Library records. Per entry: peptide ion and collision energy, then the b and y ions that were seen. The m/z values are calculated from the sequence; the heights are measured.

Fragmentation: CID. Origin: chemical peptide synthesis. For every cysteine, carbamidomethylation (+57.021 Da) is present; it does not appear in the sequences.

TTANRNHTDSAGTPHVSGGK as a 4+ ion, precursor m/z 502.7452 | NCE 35
[203.103, 0.11] "b2"
[204.134, 0.03] "y2"
[261.156, 0.05] "y3"
[272.646, 0.01] "b5 2+"
[274.140, 0.01] "b3"
[292.661, 0.06] "y6 2+"
[304.163, 0.01] "y10 3+"
[329.667, 0.01] "b6 2+"
[341.188, 0.47] "y7 2+"
[348.188, 0.43] "y4"
[371.516, 0.01] "y12 3+"
[390.515, 0.04] "b11 3+"
[391.711, 0.02] "y8 2+"
[398.196, 0.37] "b7 2+"
[405.198, 0.06] "y13 3+"
[409.522, 0.02] "b12 3+"
[420.222, 0.05] "y9 2+"
[443.204, 0.04] "b13 3+"
[447.256, 0.60] "y5"
[448.720, 0.49] "b8 2+"
[450.885, 0.07] "y14 3+"
[455.741, 0.10] "y10 2+"
[475.555, 0.13] "b14 3+"
[488.899, 0.31] "y15 3+"
[506.234, 0.10] "b9 2+"
[521.242, 0.39] "b15 3+"
[540.933, 0.07] "y16 3+"
[544.284, 0.04] "b5"
[549.750, 0.09] "b10 2+"
[554.264, 0.16] "b16 3+"
[556.770, 0.28] "y12 2+"
[578.947, 0.15] "y17 3+"
[583.275, 0.08] "b17 3+"
[584.315, 0.23] "y6"
[585.268, 0.12] "b11 2+"
[602.282, 0.02] "b18 3+"
[602.626, 1.00] "y18 3+"
[607.294, 0.24] "y13 2+"
[613.779, 0.23] "b12 2+"
[621.289, 0.59] "b19 3+"
[636.309, 0.12] "y19 3+"
[658.327, 0.07] "b6"
[664.303, 0.31] "b13 2+"
[675.823, 0.02] "y14 2+"
[681.368, 0.37] "y7"
[712.829, 0.09] "b14 2+"
[781.359, 0.05] "b15 2+"
[782.416, 0.04] "y8"
[795.386, 0.08] "b7"
[830.893, 0.02] "b16 2+"
[839.437, 0.11] "y9"
[910.474, 0.02] "y10"
[997.506, 0.03] "y11"

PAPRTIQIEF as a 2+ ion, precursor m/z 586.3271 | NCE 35
[169.097, 0.01] "b2"
[295.129, 0.04] "y2"
[382.724, 0.13] "b7 2+"
[408.213, 0.04] "y3"
[422.251, 0.02] "b4"
[439.266, 0.16] "b8 2+"
[453.756, 0.02] "y7 2+"
[502.282, 0.10] "y8 2+"
[503.788, 1.00] "b9 2+"
[536.271, 0.03] "y4"
[537.801, 0.01] "y9 2+"
[636.383, 0.07] "b6"
[764.441, 0.17] "b7"
[877.525, 0.27] "b8"
[906.504, 0.01] "y7"
[1003.557, 0.15] "y8"
[1006.568, 0.07] "b9"

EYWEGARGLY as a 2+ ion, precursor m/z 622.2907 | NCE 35
[182.081, 0.19] "y1"
[293.113, 0.11] "b2"
[295.165, 0.05] "y2"
[352.187, 0.09] "y3"
[475.212, 0.07] "b8 2+"
[476.238, 0.40] "y8 2+"
[479.193, 0.09] "b3"
[508.288, 0.54] "y4"
[531.754, 0.75] "b9 2+"
[557.769, 0.05] "y9 2+"
[579.325, 0.12] "y5"
[608.235, 0.22] "b4"
[636.346, 1.00] "y6"
[665.257, 0.02] "b5"
[736.294, 0.08] "b6"
[765.389, 0.50] "y7"
[892.395, 0.17] "b7"
[949.416, 0.11] "b8"
[951.468, 0.36] "y8"
[1062.500, 0.59] "b9"

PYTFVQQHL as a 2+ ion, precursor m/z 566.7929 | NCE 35
[261.123, 0.27] "b2"
[269.161, 0.06] "y2"
[362.171, 0.16] "b3"
[397.219, 0.03] "y3"
[436.735, 0.12] "y7 2+"
[501.246, 1.00] "b8 2+"
[509.239, 0.10] "b4"
[518.267, 0.06] "y8 2+"
[525.278, 0.13] "y4"
[608.308, 0.09] "b5"
[624.346, 0.19] "y5"
[736.366, 0.04] "b6"
[771.415, 0.23] "y6"
[864.425, 0.03] "b7"
[872.462, 0.74] "y7"
[1001.484, 0.12] "b8"
[1035.526, 0.06] "y8"

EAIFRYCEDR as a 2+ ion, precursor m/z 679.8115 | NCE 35
[201.087, 0.02] "b2"
[290.146, 0.44] "y2"
[314.171, 0.02] "b3"
[419.188, 0.03] "y3"
[449.695, 0.02] "y6 2+"
[523.230, 0.05] "y7 2+"
[579.219, 0.13] "y4"
[615.290, 1.00] "y9 2+"
[617.341, 0.12] "b5"
[742.282, 0.33] "y5"
[780.404, 0.03] "b6"
[940.435, 0.10] "b7"
[1069.477, 0.75] "b8"
[1184.504, 0.83] "b9"

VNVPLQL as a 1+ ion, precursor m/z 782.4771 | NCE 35
[260.160, 0.04] "y2"
[470.297, 1.00] "y4"
[523.324, 0.09] "b5"
[569.366, 0.16] "y5"
[651.382, 0.34] "b6"
[683.409, 0.01] "y6"